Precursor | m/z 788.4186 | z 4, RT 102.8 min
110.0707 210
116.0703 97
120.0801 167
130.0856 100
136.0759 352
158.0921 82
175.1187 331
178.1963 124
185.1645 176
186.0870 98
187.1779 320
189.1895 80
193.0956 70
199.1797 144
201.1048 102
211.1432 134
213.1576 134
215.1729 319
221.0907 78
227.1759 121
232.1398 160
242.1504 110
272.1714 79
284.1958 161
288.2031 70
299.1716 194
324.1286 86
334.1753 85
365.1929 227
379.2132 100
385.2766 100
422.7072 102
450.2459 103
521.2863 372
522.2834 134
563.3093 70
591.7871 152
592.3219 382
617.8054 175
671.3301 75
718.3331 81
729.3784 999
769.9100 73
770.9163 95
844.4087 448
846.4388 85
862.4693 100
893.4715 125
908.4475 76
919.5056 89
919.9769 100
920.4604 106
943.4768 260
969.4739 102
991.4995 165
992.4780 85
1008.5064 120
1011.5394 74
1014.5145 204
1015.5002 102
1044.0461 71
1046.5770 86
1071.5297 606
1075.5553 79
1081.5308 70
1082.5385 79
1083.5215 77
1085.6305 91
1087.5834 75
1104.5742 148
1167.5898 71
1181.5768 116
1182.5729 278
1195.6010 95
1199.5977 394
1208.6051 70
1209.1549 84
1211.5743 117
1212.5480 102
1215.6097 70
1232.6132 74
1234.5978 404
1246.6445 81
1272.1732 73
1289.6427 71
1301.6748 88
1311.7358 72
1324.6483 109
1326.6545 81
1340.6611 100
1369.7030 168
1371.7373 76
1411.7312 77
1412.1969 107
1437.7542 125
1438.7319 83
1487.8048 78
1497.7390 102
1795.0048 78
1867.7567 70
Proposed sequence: (+32.06)-ALLGYADNQC(+57.02)K(+32.06)LELQGIQGAVDHAAAFGR [0.90]
Formula: C138H212[2H]8N40O42S
Theoretical neutral mass: 3149.6532 Da
Explained intensity: 52%
From protein: Glyoxalase domain-containing protein 4 (Glod4, Q9CPV4)
Position in protein: 173-201
Measured neutral mass: 3149.645 Da
Residues the ladder does not order: A1-E13, G16-I17
Explained peaks:
immonium H	110.0707
immonium F	120.0801
immonium Y	136.0759
y1-NH3	158.0921
y1	175.1187
internal QG	186.0870
a2	189.1895
internal GY-CO	193.0956
internal LL-CO	199.1797
internal GY	221.0907
internal LL	227.1759
y2	232.1398
internal LQ	242.1504
internal LLG	284.1958
internal LQG	299.1716
internal DHA	324.1286
internal LGY	334.1753
y7²⁺	365.1929
y3	379.2132
y8²⁺	422.7072
y4	450.2459
y5	521.2863
y12-NH3²⁺	591.7871
y6	592.3219
y7	729.3784
b13²⁺	770.9163
y8	844.4087
y9	943.4768
y10	1014.5145
y11	1071.5297
y12-H2O	1181.5768
y12-NH3	1182.5729
y12	1199.5977
y14	1369.7030
y15	1497.7390

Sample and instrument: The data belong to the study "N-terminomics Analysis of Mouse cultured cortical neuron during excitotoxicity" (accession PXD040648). Sample source (organism): Mus musculus. Recorded for this sample: strain: C57BL/6; material: primary cortical neurons (embryonic, 7 days in vitro); medium: neurobasal medium with B27; extract: N-terminal peptide enrichment (TAILS); fraction: fraction 2. Cleavage enzyme: trypsin. Which instrument and fragmentation? LTQ Orbitrap and HCD.